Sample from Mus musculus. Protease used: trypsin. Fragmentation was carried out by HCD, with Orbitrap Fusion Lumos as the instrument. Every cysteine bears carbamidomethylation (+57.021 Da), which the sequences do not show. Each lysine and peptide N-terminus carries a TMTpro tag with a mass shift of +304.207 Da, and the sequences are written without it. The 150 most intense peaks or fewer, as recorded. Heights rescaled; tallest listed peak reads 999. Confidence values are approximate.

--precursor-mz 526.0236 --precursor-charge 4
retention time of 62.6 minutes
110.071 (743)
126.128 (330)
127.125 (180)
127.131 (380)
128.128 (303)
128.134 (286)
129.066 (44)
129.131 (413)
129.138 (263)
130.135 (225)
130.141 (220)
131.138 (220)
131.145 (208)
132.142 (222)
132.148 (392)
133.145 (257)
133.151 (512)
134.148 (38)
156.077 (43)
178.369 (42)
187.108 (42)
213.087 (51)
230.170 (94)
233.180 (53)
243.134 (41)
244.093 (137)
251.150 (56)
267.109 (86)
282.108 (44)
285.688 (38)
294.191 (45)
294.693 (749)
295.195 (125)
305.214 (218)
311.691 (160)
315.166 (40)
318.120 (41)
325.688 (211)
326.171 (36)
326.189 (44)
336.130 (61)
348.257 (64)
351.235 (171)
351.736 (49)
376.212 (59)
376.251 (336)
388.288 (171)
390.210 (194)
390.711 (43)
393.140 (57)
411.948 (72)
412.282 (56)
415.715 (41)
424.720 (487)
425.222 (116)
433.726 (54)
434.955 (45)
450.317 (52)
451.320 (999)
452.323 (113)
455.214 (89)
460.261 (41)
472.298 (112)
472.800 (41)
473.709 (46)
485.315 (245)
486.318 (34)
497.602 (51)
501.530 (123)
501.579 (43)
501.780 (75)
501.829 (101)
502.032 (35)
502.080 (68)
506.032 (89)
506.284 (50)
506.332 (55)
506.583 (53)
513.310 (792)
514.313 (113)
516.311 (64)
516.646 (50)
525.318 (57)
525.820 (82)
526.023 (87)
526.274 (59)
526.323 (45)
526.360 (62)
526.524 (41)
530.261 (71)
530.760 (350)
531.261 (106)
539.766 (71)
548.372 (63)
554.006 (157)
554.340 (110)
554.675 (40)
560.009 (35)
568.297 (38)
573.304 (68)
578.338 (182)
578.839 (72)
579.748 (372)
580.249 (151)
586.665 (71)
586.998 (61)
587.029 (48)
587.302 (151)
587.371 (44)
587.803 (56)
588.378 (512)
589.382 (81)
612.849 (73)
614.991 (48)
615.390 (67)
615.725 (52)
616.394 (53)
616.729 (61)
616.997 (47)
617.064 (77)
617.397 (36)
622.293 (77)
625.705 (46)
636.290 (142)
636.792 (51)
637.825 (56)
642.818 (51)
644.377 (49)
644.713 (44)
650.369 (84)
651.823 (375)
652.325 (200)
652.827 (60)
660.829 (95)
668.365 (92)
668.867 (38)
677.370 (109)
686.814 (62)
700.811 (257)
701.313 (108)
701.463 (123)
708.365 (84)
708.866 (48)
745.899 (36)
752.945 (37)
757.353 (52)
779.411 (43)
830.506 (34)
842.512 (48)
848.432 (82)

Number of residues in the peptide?
It has 12 residues.

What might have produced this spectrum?
AHHES[Phospho]PDLELHK
Chance of being right: 99%

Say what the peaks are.
110.071 imm H, 126.128 reporter, 127.125 reporter, 127.131 reporter, 128.128 reporter, 128.134 reporter, 129.131 reporter, 129.138 reporter, 130.135 reporter, 130.141 reporter, 131.138 reporter, 131.145 reporter, 132.142 reporter, 132.148 reporter, 133.145 reporter, 133.151 reporter, 134.148 reporter, 213.087 internal-PD, 243.134 internal-LE, 251.150 internal-LH, 267.109 internal-HE, 294.693 y2(2+), 295.195 y2(2+) iso1, 305.214 tag ion, 325.688 b3(2+), 326.171 internal-PDL, 326.189 b3(2+) iso1, 348.257 a1, 351.235 y3(2+), 351.736 y3(2+) iso1, 376.251 b1, 390.210 b4(2+), 390.711 b4(2+) iso1, 424.720 b5-H3PO4(2+), 425.222 b5-H3PO4(2+) iso1, 451.320 y1, 452.323 y1 iso1, 455.214 internal-PDLE, 472.298 y5(2+), 472.800 y5(2+) iso1, 473.709 b5(2+), 485.315 a2, 486.318 a2 iso1, 501.530 prec-H3PO4(4+), 501.780 prec-H3PO4(4+) iso1, 502.032 prec-H3PO4(4+) iso2, 513.310 b2, 514.313 b2 iso1, 526.023 prec(4+), 526.274 prec(4+) iso1, 526.524 prec(4+) iso2, 530.261 y10(3+), 530.760 b7-H3PO4(2+), 531.261 b7-H3PO4(2+) iso1, 568.297 internal-PDLEL, 578.338 y7(2+), 578.839 y7(2+) iso1, 579.748 b7(2+), 580.249 b7(2+) iso1, 587.302 b8-H3PO4(2+), 587.803 b8-H3PO4(2+) iso1, 588.378 y2, 589.382 y2 iso1, 612.849 y8-H3PO4(2+), 636.290 b8(2+), 636.792 b8(2+) iso1, 650.369 b3, 651.823 b9-H3PO4(2+), 652.325 b9-H3PO4(2+) iso1, 652.827 b9-H3PO4(2+) iso2, 677.370 y9-H3PO4(2+), 700.811 b9(2+), 701.313 b9(2+) iso1, 701.463 y3, 708.365 b10-H3PO4(2+), 708.866 b10-H3PO4(2+) iso1, 745.899 y10-H3PO4(2+), 757.353 b10(2+), 779.411 b4, 830.506 y4, 848.432 b5-H3PO4

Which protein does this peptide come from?
BUD13 homolog (Bud13, Q8R149), residues 293 to 304.

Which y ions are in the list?
y1, y2, y3, y4, y5, y7 and y10.

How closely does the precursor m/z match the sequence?
Using the theoretical m/z of 526.0235, one obtains an error of +0.1 ppm.